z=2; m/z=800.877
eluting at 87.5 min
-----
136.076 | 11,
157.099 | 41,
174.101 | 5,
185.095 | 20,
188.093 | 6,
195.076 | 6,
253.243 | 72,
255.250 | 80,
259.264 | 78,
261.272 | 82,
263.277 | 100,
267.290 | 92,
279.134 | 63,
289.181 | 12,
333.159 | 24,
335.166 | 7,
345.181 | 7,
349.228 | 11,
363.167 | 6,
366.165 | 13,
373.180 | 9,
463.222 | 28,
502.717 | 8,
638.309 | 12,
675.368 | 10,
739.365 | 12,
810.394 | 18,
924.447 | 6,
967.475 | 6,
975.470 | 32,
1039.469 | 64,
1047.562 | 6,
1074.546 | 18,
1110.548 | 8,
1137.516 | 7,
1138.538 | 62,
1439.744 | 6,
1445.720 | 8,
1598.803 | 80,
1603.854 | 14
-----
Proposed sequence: (tmtpro)-M(ox)DATANDVPSPY
Estimated confidence: 99%
Mods: a TMTpro tag on the N-terminus and oxidation on M1
Chemical formula: C62[13C]7H106N14[15N]2O25S
Calculated mass: 1599.7411 Da
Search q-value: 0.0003
Observed mass: 1599.739 Da
Specificity: one end was not made by the enzyme
Peak assignments:
| m/z | ion |
|---|---|
| 136.076 | Y immonium |
| 279.134 | y2 |
| 366.165 | y3 |
| 463.222 | y4 |
| 638.309 | b3 |
| 675.368 | b4-CH4SO |
| 739.365 | b4 |
| 810.394 | b5 |
| 924.447 | b6 |
| 975.470 | b7-CH4SO |
| 1039.469 | b7 |
| 1074.546 | b8-CH4SO |
| 1110.548 | a8 |
| 1138.538 | b8 |

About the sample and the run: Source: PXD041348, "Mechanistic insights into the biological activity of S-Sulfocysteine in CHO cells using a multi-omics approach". Sampled organism(s): Cricetulus griseus. Recorded for this sample: run type: fraction series; strain: CHO-K1 GS; material: cells; extract: tryptic peptides, high pH reversed-phase fraction; fraction: fraction 1. Proteins were proteolysed with trypsin. Run on timsTOF Pro.